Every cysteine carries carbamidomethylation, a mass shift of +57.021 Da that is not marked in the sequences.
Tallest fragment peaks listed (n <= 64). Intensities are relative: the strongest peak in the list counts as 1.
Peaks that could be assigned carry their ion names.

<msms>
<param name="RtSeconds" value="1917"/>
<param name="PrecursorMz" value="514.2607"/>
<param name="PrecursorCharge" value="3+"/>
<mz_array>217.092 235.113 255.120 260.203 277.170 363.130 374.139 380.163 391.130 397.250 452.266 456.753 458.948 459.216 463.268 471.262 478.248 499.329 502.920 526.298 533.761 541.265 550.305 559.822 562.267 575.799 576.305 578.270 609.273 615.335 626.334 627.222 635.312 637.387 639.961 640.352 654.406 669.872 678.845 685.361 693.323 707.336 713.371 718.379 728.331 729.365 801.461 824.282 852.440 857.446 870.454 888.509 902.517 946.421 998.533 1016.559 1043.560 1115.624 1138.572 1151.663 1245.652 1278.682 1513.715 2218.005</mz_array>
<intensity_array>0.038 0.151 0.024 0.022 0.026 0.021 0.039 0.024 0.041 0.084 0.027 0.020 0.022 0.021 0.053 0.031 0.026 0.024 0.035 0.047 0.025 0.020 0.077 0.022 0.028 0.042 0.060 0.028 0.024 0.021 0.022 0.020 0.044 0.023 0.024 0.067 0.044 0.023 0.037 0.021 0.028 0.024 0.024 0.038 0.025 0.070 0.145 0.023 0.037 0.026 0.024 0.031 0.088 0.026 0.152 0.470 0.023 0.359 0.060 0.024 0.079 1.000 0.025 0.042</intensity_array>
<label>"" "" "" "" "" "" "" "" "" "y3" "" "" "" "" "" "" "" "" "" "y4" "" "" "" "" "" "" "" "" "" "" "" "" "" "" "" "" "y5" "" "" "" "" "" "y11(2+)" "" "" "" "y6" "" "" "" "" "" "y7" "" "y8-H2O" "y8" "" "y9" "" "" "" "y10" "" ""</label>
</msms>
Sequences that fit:
#1 DFYVNTFKEHLK	0.90
Chemical formula: C73H105N17O20 | Intensity explained: 56% | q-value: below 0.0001

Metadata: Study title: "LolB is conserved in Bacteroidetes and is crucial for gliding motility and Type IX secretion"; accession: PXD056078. The sample derives from Flavobacterium johnsoniae. Proteins were proteolysed with trypsin. What were the spectra measured on? timsTOF Pro.